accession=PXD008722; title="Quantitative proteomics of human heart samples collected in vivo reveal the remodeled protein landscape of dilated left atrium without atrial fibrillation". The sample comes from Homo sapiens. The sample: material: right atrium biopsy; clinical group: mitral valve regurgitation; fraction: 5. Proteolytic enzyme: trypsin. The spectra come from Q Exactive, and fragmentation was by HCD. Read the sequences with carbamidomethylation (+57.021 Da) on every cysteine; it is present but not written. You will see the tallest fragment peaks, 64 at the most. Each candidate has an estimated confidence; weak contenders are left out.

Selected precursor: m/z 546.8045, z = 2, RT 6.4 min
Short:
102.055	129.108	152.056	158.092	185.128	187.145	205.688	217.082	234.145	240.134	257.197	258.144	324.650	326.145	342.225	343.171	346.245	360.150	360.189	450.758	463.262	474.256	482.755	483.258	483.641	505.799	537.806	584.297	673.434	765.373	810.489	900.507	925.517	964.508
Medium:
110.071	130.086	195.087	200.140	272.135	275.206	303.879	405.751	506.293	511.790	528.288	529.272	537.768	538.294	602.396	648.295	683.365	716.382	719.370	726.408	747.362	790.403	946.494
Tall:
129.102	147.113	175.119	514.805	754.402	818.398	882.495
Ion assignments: 147.11 = y1; 275.21 = y2; 346.25 = y3; 648.30 = b5; 324.65 = b5^2; 747.36 = b6; 818.40 = b7; 946.49 = b8; 129.10 = y1-H2O; 130.09 = y1-NH3; 257.20 = y2-H2O; 584.30 = b5-CH4SO; 683.37 = b6-CH4SO; 754.40 = b7-CH4SO; 882.50 = b8-CH4SO; 342.23 = a3; 719.37 = a6; 790.40 = a7; 514.81 = precursor-CH4SO^2; 538.29 = precursor-NH3^2
Sequences that fit:
1. NRVM(ox)MVAKK (0.65)
2. NRVMM(ox)VAKK (0.30)
Positional isomers that this scan does not fully resolve.
Protein: Protein disulfide-isomerase A3 (PDIA3, P30101) | Residues: 281-289 | Taxon: Homo sapiens